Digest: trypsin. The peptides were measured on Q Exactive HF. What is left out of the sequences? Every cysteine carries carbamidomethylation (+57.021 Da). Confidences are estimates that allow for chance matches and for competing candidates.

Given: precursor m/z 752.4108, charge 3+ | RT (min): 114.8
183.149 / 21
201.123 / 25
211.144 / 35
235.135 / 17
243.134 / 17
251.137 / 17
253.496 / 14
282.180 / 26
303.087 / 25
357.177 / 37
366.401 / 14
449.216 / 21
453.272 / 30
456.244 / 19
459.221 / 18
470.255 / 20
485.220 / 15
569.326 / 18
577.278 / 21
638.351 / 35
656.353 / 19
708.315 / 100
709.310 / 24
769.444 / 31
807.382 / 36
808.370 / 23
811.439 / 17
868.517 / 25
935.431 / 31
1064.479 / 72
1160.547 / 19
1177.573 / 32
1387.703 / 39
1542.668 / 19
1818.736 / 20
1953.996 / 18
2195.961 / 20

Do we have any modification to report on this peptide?
Modifications to report: none.

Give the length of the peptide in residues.
20 residues long.

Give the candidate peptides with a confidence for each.
1. ISVIQDLVPLLEQVMQNGMK: 99%

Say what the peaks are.
183.149	int(PL-28)
201.123	b2
211.144	int(PL)
243.134	int(LE)
282.180	b3-18
357.177	int(IQD)
449.216	y4
453.272	int(PLLE)
456.244	int(VIQD)
577.278	y5
638.351	b6-18
656.353	b6
708.315	y6
769.444	b7
807.382	y7
868.517	b8
935.431	y8
1064.479	y9
1160.547	y10-17
1177.573	y10
1387.703	y12

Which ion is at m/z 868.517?
Peak at m/z 868.517, assigned b8: the first 8 residues (ISVIQDLV), charge 1+.

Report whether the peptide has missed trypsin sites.
No site was missed.